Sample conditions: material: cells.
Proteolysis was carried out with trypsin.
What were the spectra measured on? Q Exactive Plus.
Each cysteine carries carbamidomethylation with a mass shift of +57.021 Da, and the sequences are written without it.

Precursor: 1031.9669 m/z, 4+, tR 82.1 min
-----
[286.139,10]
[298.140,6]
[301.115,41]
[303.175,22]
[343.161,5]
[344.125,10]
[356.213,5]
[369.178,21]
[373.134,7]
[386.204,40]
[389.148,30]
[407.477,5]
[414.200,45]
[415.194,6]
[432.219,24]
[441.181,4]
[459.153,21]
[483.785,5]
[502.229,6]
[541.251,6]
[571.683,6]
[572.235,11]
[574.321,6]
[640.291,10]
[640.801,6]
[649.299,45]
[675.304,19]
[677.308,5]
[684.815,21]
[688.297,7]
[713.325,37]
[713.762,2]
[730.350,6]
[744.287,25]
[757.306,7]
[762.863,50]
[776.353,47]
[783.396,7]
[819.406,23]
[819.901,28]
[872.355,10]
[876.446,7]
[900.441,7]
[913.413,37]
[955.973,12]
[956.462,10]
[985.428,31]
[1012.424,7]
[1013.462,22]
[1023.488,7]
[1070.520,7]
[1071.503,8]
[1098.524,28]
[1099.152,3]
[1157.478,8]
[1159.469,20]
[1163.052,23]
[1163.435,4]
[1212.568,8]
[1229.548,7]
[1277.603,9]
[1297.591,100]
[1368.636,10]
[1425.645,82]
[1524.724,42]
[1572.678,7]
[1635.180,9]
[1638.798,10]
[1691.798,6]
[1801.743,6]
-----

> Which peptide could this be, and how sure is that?
  AGGDLPMDDIGDATNEEVEGLDCLIVGAPTWHTGADEQR (0.99)

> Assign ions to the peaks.
303.175 -> y2; 432.219 -> y3; 675.304 -> y6; 776.353 -> y7; 913.413 -> y8; 1297.591 -> y11; 649.299 -> y11(2+); 1368.636 -> y12; 684.815 -> y12(2+); 1425.645 -> y13; 713.325 -> y13(2+); 1524.724 -> y14; 762.863 -> y14(2+); 819.406 -> y15(2+); 955.973 -> y17(2+); 1013.462 -> y18(2+); 1098.524 -> y20(2+); 1163.052 -> y21(2+); 1212.568 -> y22(2+); 301.115 -> b4; 414.200 -> b5; 757.306 -> b8; 872.355 -> b9; 985.428 -> b10; 1157.478 -> b12; 1572.678 -> b16; 415.194 -> y3-NH3; 541.251 -> y9-H2O(2+); 640.291 -> y11-H2O(2+); 386.204 -> a5; 286.139 -> int(GDL); 343.161 -> int(GGDL); 344.125 -> int(PMD); 373.134 -> int(NEE); 389.148 -> int(LDC); 459.153 -> int(PMDD); 502.229 -> int(LDCL); 572.235 -> int(PMDDI); 819.901 -> y15(2+) M+1

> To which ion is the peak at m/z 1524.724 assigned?
At m/z 1524.724 the ion is y14, which denotes the last 14 residues (VGAPTWHTGADEQR), charge 1+.

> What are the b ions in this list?
b4, b5, b8, b9, b10, b12 and b16.

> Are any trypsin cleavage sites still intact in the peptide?
Zero missed sites.

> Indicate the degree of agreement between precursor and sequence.
Calc. m/z 1031.9667, error +0.2 ppm.